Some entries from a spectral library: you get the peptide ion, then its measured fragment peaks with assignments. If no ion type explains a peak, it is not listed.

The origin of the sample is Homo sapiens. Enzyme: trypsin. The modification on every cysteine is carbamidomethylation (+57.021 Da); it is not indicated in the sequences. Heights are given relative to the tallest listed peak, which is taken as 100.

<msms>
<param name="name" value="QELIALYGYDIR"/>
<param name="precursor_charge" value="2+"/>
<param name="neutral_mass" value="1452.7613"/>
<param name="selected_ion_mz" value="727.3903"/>
<mz>240.098 258.106 288.202 353.181 354.166 371.190 403.231 466.267 467.252 484.276 527.318 537.306 538.288 555.312 566.297 623.315 651.378 718.384 786.379 899.464 970.503 1083.589 1148.561 1196.668</mz>
<I>4 14 20 22 20 45 7 12 22 7 6 9 41 8 9 60 10 48 71 51 100 37 7 35</I>
<ion>"b2-18" "b2" "y2" "b3-18" "b3-17" "b3" "y3" "b4-18" "b4-17" "b4" "a5" "b5-18" "b5-17" "b5" "y4" "y5" "b6-17" "parent-18^2+" "y6" "y7" "y8" "y9" "b10-18" "y10"</ion>
</msms>
Certainty: confident, 99%